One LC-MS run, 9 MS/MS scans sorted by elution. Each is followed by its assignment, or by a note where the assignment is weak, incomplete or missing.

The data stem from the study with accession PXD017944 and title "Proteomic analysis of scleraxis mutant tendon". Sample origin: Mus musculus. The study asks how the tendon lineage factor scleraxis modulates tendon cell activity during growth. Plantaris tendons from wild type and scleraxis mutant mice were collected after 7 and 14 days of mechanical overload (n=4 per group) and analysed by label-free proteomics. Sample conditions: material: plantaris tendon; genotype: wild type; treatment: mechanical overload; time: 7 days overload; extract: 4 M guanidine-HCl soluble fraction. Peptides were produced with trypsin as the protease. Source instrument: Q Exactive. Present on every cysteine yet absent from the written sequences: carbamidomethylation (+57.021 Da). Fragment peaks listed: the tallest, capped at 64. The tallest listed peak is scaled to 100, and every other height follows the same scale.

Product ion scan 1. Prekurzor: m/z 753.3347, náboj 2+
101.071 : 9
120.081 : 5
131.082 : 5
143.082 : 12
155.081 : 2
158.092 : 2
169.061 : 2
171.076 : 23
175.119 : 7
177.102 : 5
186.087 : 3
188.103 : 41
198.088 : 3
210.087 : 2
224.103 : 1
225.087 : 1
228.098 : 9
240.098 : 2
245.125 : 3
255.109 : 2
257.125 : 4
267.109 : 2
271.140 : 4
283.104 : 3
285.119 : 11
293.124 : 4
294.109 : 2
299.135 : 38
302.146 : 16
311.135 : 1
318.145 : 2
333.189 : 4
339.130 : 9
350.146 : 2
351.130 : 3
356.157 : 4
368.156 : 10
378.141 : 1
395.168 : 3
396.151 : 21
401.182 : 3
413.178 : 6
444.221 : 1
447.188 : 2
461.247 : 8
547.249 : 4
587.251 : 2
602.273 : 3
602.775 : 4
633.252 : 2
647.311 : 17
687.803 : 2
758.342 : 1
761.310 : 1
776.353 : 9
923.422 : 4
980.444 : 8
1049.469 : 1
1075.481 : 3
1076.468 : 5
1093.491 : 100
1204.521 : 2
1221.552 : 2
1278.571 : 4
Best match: GGP[Oxidation]GQP[Oxidation]GFEGEQGTR
Estimated confidence: 70%
Explained peaks: 101.071 immonium Q; 120.081 immonium F; 143.082 int GP[Oxidation]-CO; 158.092 y1-NH3; 171.076 int GP[Oxidation]; 175.119 y1; 186.087 int GQ; 210.087 b3-H2O; 228.098 b3; 257.125 a4; 267.109 b4-H2O; 285.119 b4; 299.135 int P[Oxidation]GQ; 318.145 int P[Oxidation]GF; 333.189 y3; 356.157 int GP[Oxidation]GQ; 395.168 b5-H2O; 396.151 b5-NH3; 413.178 b5; 444.221 y4-NH3; 447.188 int P[Oxidation]GFE; 461.247 y4; 547.249 y10^2; 602.273 y11-H2O^2; 602.775 y11-H2O^2 M+1; 633.252 int P[Oxidation]GFEGE; 647.311 y6; 687.803 y13-NH3^2; 758.342 y7-H2O; 776.353 y7; 923.422 y8; 980.444 y9; 1075.481 y10-H2O; 1076.468 y10-NH3; 1093.491 y10; 1204.521 y11-NH3; 1221.552 y11; 1278.571 y12

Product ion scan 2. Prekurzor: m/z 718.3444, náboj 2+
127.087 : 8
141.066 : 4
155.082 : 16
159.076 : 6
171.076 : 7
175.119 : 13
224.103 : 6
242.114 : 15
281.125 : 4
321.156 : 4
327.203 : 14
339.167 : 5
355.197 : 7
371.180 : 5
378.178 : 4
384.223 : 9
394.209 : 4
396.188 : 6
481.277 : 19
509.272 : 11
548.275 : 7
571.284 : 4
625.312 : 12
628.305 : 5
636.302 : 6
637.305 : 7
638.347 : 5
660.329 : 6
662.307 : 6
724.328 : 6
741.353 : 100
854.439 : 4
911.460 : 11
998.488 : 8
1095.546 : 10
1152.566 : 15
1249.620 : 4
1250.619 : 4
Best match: GEPGPSGLP[Oxidation]GPP[Oxidation]GER
Estimated confidence: 70%
Explained peaks: 127.087 int PG-CO; 155.082 int PG; 159.076 a2; 171.076 int P[Oxidation]G; 175.119 y1; 224.103 int GPS-H2O; 242.114 int GPS; 339.167 int PGPS; 355.197 int PSGL; 371.180 y7^2; 396.188 int PGPSG; 509.272 int PGPSGL; 548.275 y11^2; 571.284 y5; 625.312 y13^2; 628.305 y6; 724.328 y7-NH3; 741.353 y7; 854.439 y8; 911.460 y9; 998.488 y10; 1095.546 y11; 1152.566 y12; 1249.620 y13; 1250.619 y13 M+1

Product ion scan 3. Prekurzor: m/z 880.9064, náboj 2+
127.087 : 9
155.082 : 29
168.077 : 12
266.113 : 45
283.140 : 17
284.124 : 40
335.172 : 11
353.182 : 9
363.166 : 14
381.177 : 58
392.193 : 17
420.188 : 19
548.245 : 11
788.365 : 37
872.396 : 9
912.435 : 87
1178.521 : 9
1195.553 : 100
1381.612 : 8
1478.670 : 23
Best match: QGPPGEPGEPGGSGPMGPR
Estimated confidence: 90%
Explained peaks: 127.087 int GP-CO; 155.082 int GP; 168.077 b2-H2O; 266.113 b3-NH3; 283.140 b3; 284.124 int PGE; 363.166 b4-NH3; 381.177 int PPGE; 420.188 b5-NH3; 548.245 b6-H2O; 788.365 y17^2; 872.396 p-NH3^2; 912.435 y10; 1178.521 y13-NH3; 1195.553 y13; 1381.612 y15; 1478.670 y16

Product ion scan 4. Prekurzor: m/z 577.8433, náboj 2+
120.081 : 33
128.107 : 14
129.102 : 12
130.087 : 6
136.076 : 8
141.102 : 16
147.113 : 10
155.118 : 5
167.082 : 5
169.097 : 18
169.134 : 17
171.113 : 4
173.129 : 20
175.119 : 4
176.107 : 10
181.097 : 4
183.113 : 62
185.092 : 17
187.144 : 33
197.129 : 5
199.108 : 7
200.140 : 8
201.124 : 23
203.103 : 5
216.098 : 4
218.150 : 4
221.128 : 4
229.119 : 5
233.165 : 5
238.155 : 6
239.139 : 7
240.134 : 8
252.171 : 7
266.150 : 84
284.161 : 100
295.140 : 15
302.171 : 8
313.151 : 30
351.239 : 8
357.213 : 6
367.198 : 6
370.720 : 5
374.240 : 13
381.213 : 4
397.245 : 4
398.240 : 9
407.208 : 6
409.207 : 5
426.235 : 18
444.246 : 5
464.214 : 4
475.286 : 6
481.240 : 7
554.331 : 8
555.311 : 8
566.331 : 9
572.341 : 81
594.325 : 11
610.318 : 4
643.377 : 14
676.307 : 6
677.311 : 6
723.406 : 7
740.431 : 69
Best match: VTTIPAPTNLK
Estimated confidence: 99%
Explained peaks: 129.102 y1-H2O; 130.087 y1-NH3; 141.102 int PA-CO; 147.113 y1; 169.097 int PA; 171.113 int PT-CO; 173.129 a2; 181.097 int PT-H2O; 183.113 b2-H2O; 185.092 int TT-H2O; 199.108 int PT; 201.124 b2; 203.103 int TT; 216.098 int TN; 266.150 int PAP; 284.161 b3-H2O; 295.140 int PTN-H2O; 302.171 b3; 313.151 int PTN; 357.213 y3-NH3; 367.198 int PAPT; 370.720 y7^2; 374.240 y3; 397.245 b4-H2O; 426.235 int PTNL; 475.286 y4; 481.240 int PAPTN; 554.331 y5-H2O; 555.311 y5-NH3; 572.341 y5; 594.325 int PAPTNL; 643.377 y6; 723.406 y7-NH3; 740.431 y7

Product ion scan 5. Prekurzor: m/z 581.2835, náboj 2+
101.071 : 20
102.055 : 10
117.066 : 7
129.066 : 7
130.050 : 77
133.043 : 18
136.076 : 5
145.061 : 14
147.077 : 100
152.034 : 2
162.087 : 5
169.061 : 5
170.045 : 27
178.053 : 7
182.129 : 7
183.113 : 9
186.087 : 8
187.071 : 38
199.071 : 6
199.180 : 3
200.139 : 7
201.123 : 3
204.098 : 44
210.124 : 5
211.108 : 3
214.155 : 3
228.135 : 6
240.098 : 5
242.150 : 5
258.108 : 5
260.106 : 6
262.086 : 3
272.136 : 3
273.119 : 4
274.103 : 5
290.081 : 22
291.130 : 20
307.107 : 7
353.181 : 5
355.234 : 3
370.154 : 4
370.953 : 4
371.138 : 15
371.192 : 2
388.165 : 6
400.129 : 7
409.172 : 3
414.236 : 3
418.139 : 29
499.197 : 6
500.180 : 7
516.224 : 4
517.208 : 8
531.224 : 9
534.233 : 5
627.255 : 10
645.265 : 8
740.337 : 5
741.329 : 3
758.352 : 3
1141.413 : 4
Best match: QVCEQLISGQ
Estimated confidence: 99%
Explained peaks: 101.071 a1; 102.055 immonium E; 117.066 int SG-CO; 129.066 y1-H2O; 130.050 y1-NH3; 133.043 immonium C(cam); 145.061 int SG; 147.077 y1; 183.113 int IS-H2O; 186.087 y2-H2O; 187.071 y2-NH3; 200.139 a2; 201.123 int IS; 204.098 y2; 210.124 b2-H2O; 211.108 b2-NH3; 214.155 int QL-CO; 228.135 b2; 240.098 int EQ-H2O; 242.150 int QL; 258.108 int EQ; 260.106 int VC; 262.086 int CE-CO; 273.119 y3-H2O; 274.103 y3-NH3; 290.081 int CE; 291.130 y3; 353.181 int EQL-H2O; 355.234 int QLI; 370.154 b3-H2O; 371.138 b3-NH3; 371.192 int EQL; 388.165 b3; 400.129 int CEQ-H2O; 418.139 int CEQ; 499.197 b4-H2O; 500.180 b4-NH3; 517.208 b4; 531.224 int CEQL; 627.255 b5-H2O; 645.265 b5; 740.337 b6-H2O; 741.329 b6-NH3; 758.352 b6

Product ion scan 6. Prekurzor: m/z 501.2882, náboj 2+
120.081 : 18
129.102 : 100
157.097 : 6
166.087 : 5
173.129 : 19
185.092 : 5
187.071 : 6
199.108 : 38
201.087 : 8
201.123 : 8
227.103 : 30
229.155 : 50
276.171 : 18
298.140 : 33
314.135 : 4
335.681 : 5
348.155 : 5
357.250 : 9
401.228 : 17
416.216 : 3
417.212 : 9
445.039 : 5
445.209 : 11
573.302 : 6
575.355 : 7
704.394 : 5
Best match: ISPEAFKPL
Estimated confidence: 99%
Explained peaks: 120.081 immonium F; 173.129 a2; 201.123 b2; 229.155 y2; 298.140 int PEA; 314.135 int SPE; 348.155 int EAF; 357.250 y3; 401.228 y7^2; 445.209 int PEAF; 573.302 int PEAFK; 575.355 y5; 704.394 y6

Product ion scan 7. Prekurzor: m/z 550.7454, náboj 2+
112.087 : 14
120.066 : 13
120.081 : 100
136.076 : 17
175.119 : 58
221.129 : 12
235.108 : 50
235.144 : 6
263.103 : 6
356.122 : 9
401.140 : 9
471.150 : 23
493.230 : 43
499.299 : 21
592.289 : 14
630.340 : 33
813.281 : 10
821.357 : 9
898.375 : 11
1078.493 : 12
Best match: not identified

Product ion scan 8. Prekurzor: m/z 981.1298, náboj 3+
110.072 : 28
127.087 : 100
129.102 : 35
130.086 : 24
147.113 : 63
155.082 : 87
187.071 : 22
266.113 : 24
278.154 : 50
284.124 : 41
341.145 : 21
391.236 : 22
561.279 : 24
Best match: GPEGP[Oxidation]QGPP[Oxidation]GHVGPP[Oxidation]GPDECEILDIIMK
Estimated confidence: 5%
Other possibilities: GPEGPQGPP[Oxidation]GHVGPP[Oxidation]GP[Oxidation]DECEILDIIMK - 5%; GPEGPQGPP[Oxidation]GHVGP[Oxidation]P[Oxidation]GPDECEILDIIMK - 5%; GPEGPQGP[Oxidation]P[Oxidation]GHVGPP[Oxidation]GPDECEILDIIMK - 5%
Positional isomers that this scan does not fully resolve.
Explained peaks for the leading candidate: 110.072 immonium H; 127.087 a2; 129.102 y1-H2O; 130.086 y1-NH3; 147.113 y1; 155.082 b2; 187.071 int EG; 266.113 b3-H2O; 278.154 y2; 284.124 b3; 341.145 b4; 391.236 y3; 561.279 int PP[Oxidation]GHVG

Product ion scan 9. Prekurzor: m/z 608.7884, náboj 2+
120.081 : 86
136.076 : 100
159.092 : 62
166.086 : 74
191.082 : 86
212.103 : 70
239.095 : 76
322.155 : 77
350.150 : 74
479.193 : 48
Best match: YWEIFPNTF
Estimated confidence: 60%
Explained peaks: 120.081 immonium F; 136.076 immonium Y; 159.092 immonium W; 166.086 y1; 212.103 int PN; 322.155 a2; 350.150 b2; 479.193 b3